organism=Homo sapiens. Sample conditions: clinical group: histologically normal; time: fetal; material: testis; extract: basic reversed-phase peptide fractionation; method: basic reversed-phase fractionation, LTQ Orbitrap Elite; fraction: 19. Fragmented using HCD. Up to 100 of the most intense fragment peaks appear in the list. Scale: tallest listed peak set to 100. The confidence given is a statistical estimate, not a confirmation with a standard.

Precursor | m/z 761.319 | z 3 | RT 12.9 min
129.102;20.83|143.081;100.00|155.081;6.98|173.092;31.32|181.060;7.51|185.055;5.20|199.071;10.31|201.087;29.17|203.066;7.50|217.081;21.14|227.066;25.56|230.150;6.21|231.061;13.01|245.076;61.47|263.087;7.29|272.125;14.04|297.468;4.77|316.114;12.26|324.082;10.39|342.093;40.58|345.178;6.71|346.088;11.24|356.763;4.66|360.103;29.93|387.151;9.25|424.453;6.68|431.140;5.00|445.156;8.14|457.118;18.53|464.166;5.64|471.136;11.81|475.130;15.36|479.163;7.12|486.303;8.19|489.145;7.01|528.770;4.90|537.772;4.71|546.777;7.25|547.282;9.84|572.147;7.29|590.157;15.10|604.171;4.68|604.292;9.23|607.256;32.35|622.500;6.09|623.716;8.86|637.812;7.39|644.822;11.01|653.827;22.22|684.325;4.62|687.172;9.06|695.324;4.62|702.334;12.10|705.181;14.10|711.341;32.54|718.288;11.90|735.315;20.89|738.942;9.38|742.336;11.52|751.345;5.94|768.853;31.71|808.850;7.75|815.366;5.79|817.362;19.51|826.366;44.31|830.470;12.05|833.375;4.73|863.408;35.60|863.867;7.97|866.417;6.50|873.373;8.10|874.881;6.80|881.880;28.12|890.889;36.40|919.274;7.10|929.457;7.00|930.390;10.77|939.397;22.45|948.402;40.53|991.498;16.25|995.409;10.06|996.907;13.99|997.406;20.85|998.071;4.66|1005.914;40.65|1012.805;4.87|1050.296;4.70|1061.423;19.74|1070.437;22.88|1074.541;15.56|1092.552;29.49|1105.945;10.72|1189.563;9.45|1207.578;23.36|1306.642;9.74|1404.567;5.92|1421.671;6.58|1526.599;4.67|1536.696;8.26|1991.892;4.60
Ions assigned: b(2) (143.081); internal AE-CO (173.092); internal DT-H2O (199.071); internal AE (201.087); internal DD-CO (203.066); internal DT (217.081); internal TK (230.150); internal DD (231.061); y(2)-H2O (245.076); y(2) (263.087); b(3) (272.125); internal AED (316.114); internal DTK (345.178); internal DDD (346.088); y(3)-H2O (360.103); b(4) (387.151); internal AEDD (431.140); internal DDDV (445.156); internal DDED (475.130); y(4) (479.163); internal TKKQ (486.303); internal EDDE (489.145); y(9)-H2O 2+ (537.772); y(9) 2+ (546.777); y(9) 2+ M+1 (547.282); y(10) 2+ (604.292); y(5) (607.256); y(11)-H2O 2+ (644.822); y(11) 2+ (653.827); y(12)-H2O 2+ (702.334); y(12) 2+ (711.341); y(6)-NH3 (718.288); y(6) (735.315); y(13) 2+ (768.853); y(14)-H2O 2+ (817.362); y(14) 2+ (826.366); y(7) (863.408); y(15)-H2O 2+ (881.880); y(15) 2+ (890.889); y(16)-H2O 2+ (939.397); y(16) 2+ (948.402); y(8) (991.498); y(17)-H2O 2+ (996.907); y(17)-NH3 2+ (997.406); y(17) 2+ (1005.914); y(18)-H2O 2+ (1061.423); y(18) 2+ (1070.437); y(9)-H2O (1074.541); y(9) (1092.552); y(19) 2+ (1105.945); y(10)-H2O (1189.563); y(10) (1207.578); y(11) (1306.642); y(12) (1421.671); y(13) (1536.696)
Leading candidate: AAEDDEDDDVDTKKQKTDED
Probability correct: 99%
Theoretical neutral mass: 2280.9354 Da
Protein match: Prothymosin alpha (PTMA, P06454)
Residues: 91-110
Protein's organism: Homo sapiens